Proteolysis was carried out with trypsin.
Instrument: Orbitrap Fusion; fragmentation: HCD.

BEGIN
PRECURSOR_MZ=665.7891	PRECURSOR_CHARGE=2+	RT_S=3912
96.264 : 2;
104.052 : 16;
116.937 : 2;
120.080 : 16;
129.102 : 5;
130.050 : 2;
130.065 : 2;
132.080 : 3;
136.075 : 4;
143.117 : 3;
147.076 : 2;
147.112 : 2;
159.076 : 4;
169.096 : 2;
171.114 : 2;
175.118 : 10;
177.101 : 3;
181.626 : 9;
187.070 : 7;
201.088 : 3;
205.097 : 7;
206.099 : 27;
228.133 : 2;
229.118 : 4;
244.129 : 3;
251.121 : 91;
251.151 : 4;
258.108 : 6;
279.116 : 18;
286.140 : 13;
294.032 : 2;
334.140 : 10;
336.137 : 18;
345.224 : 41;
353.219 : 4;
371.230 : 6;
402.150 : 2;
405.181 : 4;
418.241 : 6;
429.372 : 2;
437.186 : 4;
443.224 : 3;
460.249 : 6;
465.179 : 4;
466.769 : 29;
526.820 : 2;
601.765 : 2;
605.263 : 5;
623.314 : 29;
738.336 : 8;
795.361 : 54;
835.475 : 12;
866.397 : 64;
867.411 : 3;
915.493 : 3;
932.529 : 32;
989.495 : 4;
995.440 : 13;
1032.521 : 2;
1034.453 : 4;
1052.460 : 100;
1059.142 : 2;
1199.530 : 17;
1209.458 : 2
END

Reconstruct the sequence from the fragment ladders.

The precursor's neutral mass is 1329.564 Da, given m/z 665.7891 and charge 2+.

y ladder as read from the C-terminus, with water plus a proton (19.018) as the base:
y1 175.118: +156.100 = R
y3 345.224: +170.106 = maybe A + V, or G + L/I; order not shown
y4 460.249: +115.025 = D
y5 623.314: +163.065 = Y
y6 738.336: +115.022 = D
y7 795.361: +57.025 = G
y8 866.397: +71.036 = A
y9 995.440: +129.043 = E
y10 1052.460: +57.020 = G
y11 1199.530: +147.070 = F
From the final y ion to the full peptide (MH+): 131.04 = M

The b series goes from the N-terminus, and its starting value is a proton (1.007):
b2 279.116: +278.109 = maybe D + Y, or F + M; order not shown
b3 336.137: +57.021 = G
b4 465.179: +129.042 = E

These steps get as far as MFGEAGDYD(170.106 Da)R, leaving the gaps open.

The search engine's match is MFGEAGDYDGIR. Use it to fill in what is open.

GI weighs 170.106, for the gap of 170.106.
The whole peptide comes to 1329.566 Da, against 1329.564 measured.

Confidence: 0.99
Labelled peaks:
m/z 175.118: y1
m/z 345.224: y3
m/z 460.249: y4
m/z 623.314: y5
m/z 738.336: y6
m/z 795.361: y7
m/z 866.397: y8
m/z 995.440: y9
m/z 1052.460: y10
m/z 1199.530: y11
m/z 279.116: b2
m/z 336.137: b3
m/z 465.179: b4
m/z 443.224: y4-NH3
m/z 1034.453: y10-H2O
m/z 251.121: a2
m/z 437.186: a4
m/z 143.117: int. GI-CO
m/z 159.076: int. GE-CO
m/z 171.114: int. GI
m/z 177.101: int. FG-CO
m/z 187.070: int. GE
m/z 201.088: int. EA
m/z 205.097: int. FG
m/z 258.108: int. GEA
m/z 286.140: int. DGI
m/z 334.140: int. FGE
m/z 104.052: immonium M
m/z 120.080: immonium F
m/z 136.075: immonium Y